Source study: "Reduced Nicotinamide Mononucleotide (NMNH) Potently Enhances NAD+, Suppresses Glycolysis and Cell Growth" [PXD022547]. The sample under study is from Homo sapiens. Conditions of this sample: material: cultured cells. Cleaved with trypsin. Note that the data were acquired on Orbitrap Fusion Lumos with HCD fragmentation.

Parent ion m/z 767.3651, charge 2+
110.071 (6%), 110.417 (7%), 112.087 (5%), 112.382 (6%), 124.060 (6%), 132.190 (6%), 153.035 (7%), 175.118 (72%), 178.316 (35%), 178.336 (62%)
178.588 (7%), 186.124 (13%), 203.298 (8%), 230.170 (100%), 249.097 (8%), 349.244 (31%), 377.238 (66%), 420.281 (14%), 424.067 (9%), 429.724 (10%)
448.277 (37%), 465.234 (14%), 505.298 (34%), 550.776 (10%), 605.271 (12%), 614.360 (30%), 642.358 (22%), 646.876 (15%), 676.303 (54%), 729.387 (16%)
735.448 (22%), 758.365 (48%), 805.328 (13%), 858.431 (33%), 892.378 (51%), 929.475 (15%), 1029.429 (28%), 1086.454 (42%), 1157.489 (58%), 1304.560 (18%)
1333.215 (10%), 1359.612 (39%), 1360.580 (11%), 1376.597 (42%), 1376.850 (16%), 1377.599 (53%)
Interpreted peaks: 175.118 = y1 +R, 605.271 = y7, 676.303 = y8 +A, 805.328 = y9 +E, 892.378 = y10 +S, 1029.429 = y11 +H, 1086.454 = y12 +G, 1157.489 = y13 +A, 377.238 = b1 +[TMT6plex]-F, 448.277 = b2 +A, 505.298 = b3 +G, 642.358 = b4 +H, 729.387 = b5 +S, 858.431 = b6 +E, 929.475 = b7 +A, 465.234 = b7^2+, 550.776 = b10^2+ +GGG, 1359.612 = b13 +SGD, 349.244 = a1, 420.281 = a2, 614.360 = a4, 758.365 = prec-H2O^2+, 110.071 = Imm-H, 112.087 = Imm-R-NH3, 230.170 = cleaved tag
Best candidate: [TMT6plex]-FAGHSEAGGGSGDR
Certainty: very high, 99%
Mass error: -0.9 ppm; Protein match: Serine/threonine-protein kinase PAK 4 (PAK4, O96013); Species: Homo sapiens; Precursor neutral mass: 1532.716 Da